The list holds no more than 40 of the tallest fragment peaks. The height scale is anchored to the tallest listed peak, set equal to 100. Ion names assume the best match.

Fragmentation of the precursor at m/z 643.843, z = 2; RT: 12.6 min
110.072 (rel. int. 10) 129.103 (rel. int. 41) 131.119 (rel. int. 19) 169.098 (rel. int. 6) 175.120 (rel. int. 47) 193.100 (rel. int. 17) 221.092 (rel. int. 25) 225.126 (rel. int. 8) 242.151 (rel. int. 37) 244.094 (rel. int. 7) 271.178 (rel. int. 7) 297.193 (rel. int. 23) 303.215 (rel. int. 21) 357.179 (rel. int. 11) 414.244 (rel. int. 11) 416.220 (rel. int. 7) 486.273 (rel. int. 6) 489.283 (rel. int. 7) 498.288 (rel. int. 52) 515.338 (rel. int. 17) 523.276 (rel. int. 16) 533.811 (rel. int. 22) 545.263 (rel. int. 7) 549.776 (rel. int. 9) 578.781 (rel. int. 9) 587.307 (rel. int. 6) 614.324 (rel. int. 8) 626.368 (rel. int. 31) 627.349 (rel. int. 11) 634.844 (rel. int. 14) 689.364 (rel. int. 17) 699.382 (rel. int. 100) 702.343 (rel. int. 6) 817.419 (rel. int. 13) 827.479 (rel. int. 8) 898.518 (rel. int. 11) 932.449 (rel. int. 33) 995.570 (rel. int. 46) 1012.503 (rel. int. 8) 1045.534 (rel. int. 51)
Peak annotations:
* 175.120 = y1
* 303.215 = y2
* 489.283 = y4
* 689.364 = y6
* 817.419 = y7
* 932.449 = y8
* 1045.534 = y9
* 523.276 = y9++
* 587.307 = y10++
* 242.151 = b2
* 578.781 = y10-NH3++
* 225.126 = b2-NH3
* 634.844 = p-H2O++
* 357.179 = internal-QID
Candidate: LQIDQAEADKR (99%)
Mods: none
Molecular formula: C53H91N17O20
Bond coverage: 8 of 10
Source protein: Flotillin-like protein FloA (floA, A0A1M6AAI3)
Residues: 236-246
Measured neutral mass: 1285.671 Da
Specificity: one end was not made by the enzyme

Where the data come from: Origin (species): Desulfofundulus sp. TPOSR. Conditions of this sample: strain: TPOSR (DSM 110707); genome: GCF_011393055.1; material: cells; treatment: methanol (20 mM) as electron donor; time: mid-exponential phase. Enzyme used for proteolysis: trypsin. Instrument = Orbitrap Exploris 480; fragmentation = HCD.